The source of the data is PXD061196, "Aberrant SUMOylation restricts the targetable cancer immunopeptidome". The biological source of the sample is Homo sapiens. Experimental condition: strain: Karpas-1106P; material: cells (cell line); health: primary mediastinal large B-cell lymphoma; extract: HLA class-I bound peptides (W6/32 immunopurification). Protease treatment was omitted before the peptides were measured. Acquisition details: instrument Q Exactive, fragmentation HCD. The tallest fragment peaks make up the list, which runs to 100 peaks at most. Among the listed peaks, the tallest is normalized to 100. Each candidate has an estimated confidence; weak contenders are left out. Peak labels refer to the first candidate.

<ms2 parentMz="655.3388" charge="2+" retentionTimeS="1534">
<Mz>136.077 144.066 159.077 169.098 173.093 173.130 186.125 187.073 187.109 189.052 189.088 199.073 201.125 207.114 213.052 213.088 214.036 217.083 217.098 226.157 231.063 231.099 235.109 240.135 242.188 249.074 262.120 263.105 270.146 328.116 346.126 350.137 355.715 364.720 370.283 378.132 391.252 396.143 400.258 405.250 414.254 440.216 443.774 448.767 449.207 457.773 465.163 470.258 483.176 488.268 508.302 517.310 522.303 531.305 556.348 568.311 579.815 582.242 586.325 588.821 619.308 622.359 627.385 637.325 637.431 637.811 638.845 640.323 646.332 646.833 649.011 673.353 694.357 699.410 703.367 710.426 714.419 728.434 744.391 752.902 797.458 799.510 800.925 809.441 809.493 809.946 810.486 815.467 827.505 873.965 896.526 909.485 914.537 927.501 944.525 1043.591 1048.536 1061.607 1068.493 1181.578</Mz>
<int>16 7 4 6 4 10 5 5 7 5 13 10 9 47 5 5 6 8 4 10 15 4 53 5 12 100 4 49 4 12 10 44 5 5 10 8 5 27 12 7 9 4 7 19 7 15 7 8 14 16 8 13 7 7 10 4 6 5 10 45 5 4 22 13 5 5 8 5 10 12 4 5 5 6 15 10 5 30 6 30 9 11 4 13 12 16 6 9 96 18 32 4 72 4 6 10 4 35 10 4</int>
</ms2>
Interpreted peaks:
- internal GE-28, 159.077
- internal VS-18, 169.098
- internal AT, 173.093
- internal TV-28, 173.130
- internal KG, 186.125
- internal GE, 187.073
- internal VS, 187.109
- internal TV, 201.125
- internal SF-28, 207.114
- internal SF-18, 217.098
- y2-18, 231.063
- internal SF, 235.109
- b2, 242.188
- y2, 249.074
- internal FD, 263.105
- internal SFD, 350.137
- b7-18(2+), 355.715
- b7(2+), 364.720
- b3, 370.283
- y3-18, 378.132
- y3, 396.143
- b8-18(2+), 405.250
- b8(2+), 414.254
- b9-18(2+), 448.767
- internal VSFD, 449.207
- b9(2+), 457.773
- y4-18, 465.163
- y4, 483.176
- b10-18(2+), 522.303
- b10(2+), 531.305
- b5, 556.348
- b11-18(2+), 579.815
- y5, 582.242
- b11(2+), 588.821
- b6, 627.385
- p-18(2+), 646.332
- p-17(2+), 646.833
- b7-18, 710.426
- b7, 728.434
- a8, 799.510
- b8-18, 809.493
- b8-17, 810.486
- b8, 827.505
- b9-18, 896.526
- b9, 914.537
- b10-18, 1043.591
- b10, 1061.607
- y10, 1068.493
- y11, 1181.578
Proposed peptides:
1. KLKGEATVSFDD 0.99
Modifications: none | Mass error: +5.3 ppm | Share of listed intensity explained: 69% | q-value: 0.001 | Order taken from the database: G4-E5